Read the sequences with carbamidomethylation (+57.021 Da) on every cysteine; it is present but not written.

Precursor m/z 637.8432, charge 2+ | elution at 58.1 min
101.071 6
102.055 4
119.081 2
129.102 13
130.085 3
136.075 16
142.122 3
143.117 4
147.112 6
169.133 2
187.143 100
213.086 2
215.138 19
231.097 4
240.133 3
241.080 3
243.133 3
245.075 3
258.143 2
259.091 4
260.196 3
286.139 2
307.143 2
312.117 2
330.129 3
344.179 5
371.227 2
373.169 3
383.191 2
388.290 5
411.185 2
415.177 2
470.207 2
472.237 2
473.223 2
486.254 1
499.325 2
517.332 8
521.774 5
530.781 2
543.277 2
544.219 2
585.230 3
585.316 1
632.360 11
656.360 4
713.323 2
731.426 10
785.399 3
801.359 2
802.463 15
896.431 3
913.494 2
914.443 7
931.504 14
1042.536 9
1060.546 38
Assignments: 102.055 Imm-E, 129.102 y1-H2O, 130.085 y1-NH3, 147.112 y1, 187.143 a2, 215.138 b2, 231.097 int(EE-CO), 240.133 int(EK-H2O), 241.080 int(EE-H2O), 243.133 int(IE), 245.075 int(DE), 258.143 int(EK), 259.091 int(EE), 260.196 y2, 286.139 int(AVD), 312.117 int(EEA-H2O), 330.129 int(EEA), 344.179 b3, 371.227 int(EKI), 373.169 int(DEK), 388.290 y3, 415.177 int(EAVD), 472.237 int(VDEK), 473.223 b4, 486.254 int(DEKI), 499.325 y4-H2O, 517.332 y4, 521.774 y9-H2O^2, 530.781 y9^2, 632.360 y5, 731.426 y6, 802.463 y7, 913.494 y8-H2O, 931.504 y8, 1042.536 y9-H2O, 1060.546 y9
Matches:
  TIEEAVDEKIK (confidence 0.99)
Modifications: none; Calculated monoisotopic mass: 1273.6765 Da; Intensity explained: 82%; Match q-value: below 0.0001; Neutral mass: 1273.672 Da; Stretches of unproven order: T1-I2

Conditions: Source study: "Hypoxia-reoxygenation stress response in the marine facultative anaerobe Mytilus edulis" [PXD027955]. The sample analysed here came from Mytilus edulis. Experimental condition: material: digestive gland mitochondria; extract: phosphoprotein enrichment; treatment: hypoxia-reoxygenation (10 min anoxia, 15 min reoxygenation). The protein sample was treated with trypsin for digestion. Instrument = Q Exactive.